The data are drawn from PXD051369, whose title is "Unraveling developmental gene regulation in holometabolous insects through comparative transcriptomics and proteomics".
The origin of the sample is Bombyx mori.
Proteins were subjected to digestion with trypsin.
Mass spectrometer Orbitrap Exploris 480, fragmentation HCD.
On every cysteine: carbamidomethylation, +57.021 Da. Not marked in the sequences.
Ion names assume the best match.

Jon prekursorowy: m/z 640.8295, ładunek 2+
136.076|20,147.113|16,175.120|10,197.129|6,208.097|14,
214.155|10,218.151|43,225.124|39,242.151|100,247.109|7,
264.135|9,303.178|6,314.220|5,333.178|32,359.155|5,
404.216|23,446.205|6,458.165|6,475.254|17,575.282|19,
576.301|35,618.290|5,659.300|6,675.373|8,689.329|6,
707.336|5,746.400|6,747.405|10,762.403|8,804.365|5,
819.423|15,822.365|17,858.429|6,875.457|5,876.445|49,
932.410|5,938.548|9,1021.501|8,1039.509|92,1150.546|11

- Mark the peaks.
  imm(Y) at 136.076, y1 at 147.113, a2 at 214.155, y2 at 218.151, b2-17 at 225.124, b2 at 242.151, y3 at 333.178, int(TAAN[Deamidated]) at 359.155, y4 at 404.216, y5 at 475.254, y12-18(2+) at 575.282, y6 at 576.301, y7 at 675.373, y8 at 762.403, y9 at 819.423, y10-18 at 858.429, y10 at 876.445, y11-18 at 1021.501, y11 at 1039.509, y12-17 at 1150.546

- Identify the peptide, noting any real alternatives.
  IQYGGSVTAAN[Deamidated]AK
How sure: near certain
Alternative assignments: -

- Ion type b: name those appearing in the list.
  b2.

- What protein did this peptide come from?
  Triosephosphate isomerase (Tpi, P82204), residues 206 to 218.